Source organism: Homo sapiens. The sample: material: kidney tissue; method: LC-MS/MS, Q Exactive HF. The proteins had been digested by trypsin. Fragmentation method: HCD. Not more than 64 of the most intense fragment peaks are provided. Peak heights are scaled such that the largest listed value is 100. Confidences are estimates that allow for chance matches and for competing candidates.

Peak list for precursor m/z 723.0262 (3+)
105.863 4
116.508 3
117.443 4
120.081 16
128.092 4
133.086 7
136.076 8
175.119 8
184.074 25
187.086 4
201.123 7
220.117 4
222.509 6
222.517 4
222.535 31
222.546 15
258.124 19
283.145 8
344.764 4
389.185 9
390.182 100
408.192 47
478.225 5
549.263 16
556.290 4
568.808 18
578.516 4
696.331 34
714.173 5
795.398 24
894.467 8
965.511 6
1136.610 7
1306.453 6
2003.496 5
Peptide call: AWITNAWEASAAVVFASTDR picked at isotope +1 (0.90)
Mods: none
Molecular formula: C98H144N26O30
Calculated monoisotopic mass: 2165.0542 Da
Protein match: Short-chain specific acyl-CoA dehydrogenase, mitochondrial (ACADS, P16219)
Position in protein: 184-203
Residues the ladder does not order: A1-W2, I3-A11, S17-D19
Assignments:
y6 696.33
y7 795.40
b2 258.12
imm. F 120.08
y5 549.26
y1 175.12
y8 894.47
y9 965.51
y4 478.23